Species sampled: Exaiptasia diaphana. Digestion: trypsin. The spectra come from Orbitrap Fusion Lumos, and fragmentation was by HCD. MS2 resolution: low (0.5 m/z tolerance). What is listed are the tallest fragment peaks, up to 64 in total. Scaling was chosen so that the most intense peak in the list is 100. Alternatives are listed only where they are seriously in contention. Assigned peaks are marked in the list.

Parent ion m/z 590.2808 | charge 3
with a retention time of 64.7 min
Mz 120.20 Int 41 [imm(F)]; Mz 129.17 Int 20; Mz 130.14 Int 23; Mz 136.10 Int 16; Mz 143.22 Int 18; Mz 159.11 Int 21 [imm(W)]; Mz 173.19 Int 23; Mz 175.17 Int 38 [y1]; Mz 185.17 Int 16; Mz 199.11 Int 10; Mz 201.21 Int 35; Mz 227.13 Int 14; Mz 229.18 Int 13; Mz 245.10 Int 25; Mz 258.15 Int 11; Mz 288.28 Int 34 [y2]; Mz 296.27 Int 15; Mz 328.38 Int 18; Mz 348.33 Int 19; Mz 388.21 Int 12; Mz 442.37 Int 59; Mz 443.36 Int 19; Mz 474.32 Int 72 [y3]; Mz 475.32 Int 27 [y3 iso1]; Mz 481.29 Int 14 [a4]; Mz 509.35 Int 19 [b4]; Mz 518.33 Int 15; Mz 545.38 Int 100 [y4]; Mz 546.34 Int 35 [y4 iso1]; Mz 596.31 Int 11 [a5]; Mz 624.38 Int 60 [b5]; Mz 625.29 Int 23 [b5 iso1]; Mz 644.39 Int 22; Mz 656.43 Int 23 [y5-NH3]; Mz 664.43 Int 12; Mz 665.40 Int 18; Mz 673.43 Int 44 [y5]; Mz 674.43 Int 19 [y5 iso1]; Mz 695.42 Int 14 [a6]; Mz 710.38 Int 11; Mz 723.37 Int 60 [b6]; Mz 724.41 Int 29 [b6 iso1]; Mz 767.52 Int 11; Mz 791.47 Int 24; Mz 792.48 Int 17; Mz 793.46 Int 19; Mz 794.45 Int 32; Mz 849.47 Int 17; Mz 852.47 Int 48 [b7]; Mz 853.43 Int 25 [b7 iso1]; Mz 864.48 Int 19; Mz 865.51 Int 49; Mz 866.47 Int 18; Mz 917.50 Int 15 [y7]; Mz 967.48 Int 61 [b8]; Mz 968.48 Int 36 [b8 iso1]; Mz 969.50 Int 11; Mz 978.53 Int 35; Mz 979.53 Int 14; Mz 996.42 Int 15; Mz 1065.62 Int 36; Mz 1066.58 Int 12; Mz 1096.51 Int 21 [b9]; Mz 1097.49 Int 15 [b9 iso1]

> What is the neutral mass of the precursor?
Mass (neutral) 1767.821 Da, computed as (m/z − 1.00728) × 3.

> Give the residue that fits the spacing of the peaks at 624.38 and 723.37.
The distance between the peaks is 98.99, which fits the residue mass of valine (V), 99.07.

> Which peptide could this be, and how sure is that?
[Gln->pyro-Glu]-QFLHDVEDEQAWIR
Confidence: confident, 99%